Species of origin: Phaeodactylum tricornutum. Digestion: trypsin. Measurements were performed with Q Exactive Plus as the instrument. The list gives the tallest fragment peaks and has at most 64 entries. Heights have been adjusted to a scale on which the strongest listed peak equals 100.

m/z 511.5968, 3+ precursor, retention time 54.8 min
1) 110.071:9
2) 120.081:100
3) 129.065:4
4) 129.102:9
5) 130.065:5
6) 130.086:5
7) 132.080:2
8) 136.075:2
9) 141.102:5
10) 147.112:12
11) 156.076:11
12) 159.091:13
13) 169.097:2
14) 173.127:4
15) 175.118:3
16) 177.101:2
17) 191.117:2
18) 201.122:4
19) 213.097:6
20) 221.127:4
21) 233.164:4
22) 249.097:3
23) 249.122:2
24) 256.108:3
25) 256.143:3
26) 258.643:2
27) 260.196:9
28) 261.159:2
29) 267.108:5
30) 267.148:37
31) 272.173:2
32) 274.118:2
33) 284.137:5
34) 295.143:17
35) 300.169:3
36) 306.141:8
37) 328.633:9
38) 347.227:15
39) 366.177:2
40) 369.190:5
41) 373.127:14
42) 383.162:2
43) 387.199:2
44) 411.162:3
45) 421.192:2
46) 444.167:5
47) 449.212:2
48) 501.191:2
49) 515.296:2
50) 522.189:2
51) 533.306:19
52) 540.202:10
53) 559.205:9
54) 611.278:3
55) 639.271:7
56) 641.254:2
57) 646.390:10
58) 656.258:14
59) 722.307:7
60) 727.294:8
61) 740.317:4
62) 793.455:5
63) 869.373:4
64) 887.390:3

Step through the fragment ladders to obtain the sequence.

The precursor at m/z 511.5968 with charge 3+ has a neutral mass of 1531.769 Da.

Beginning at water plus a proton (19.018), read the y ions from the C-terminus:
y1 147.112: +128.094 = K
y2 260.196: +113.084 = L/I
y3 347.227: +87.031 = S
y4 533.306: +186.079 = W
y5 646.390: +113.084 = L/I
y6 793.455: +147.065 = F
Beyond the last y ion, up to the whole peptide (MH+): 739.32 = a gap, not read here

From a start of one proton (1.007), the b ions read from the N-terminal end:
b? 411.162: +410.155 = a gap, not read here
b? 540.202: +129.040 = E
b? 639.271: +99.069 = V
b? 740.317: +101.046 = T
b? 887.390: +147.073 = F

That gives [410.155]EVTFLWSLK; these steps do not settle the rest. Leu and Ile weigh the same, so both are written L.

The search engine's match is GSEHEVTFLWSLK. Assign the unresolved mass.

410.155 = GSEH (calculated 410.155)
Peptide mass: 1531.767 Da (calculated).

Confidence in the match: very strong
Assigned peaks: 147.112 = y1, 260.196 = y2, 347.227 = y3, 533.306 = y4, 646.390 = y5, 793.455 = y6, 411.162 = b4, 540.202 = b5, 639.271 = b6, 740.317 = b7, 887.390 = b8, 129.102 = y1-H2O, 130.086 = y1-NH3, 515.296 = y4-H2O, 258.643 = y4-NH3(2+), 522.189 = b5-H2O, 722.307 = b7-H2O, 869.373 = b8-H2O, 611.278 = a6, 173.127 = internal VT-CO, 201.122 = internal VT, 221.127 = internal TF-CO, 233.164 = internal FL-CO, 249.097 = internal EH-H2O, 249.122 = internal TF, 256.108 = internal WS-H2O, 261.159 = internal FL, 267.108 = internal EH, 272.173 = internal LW-CO, 274.118 = internal WS, 300.169 = internal LW, 366.177 = internal HEV, 369.190 = internal LWS-H2O, 387.199 = internal LWS, 110.071 = H immonium, 120.081 = F immonium, 159.091 = W immonium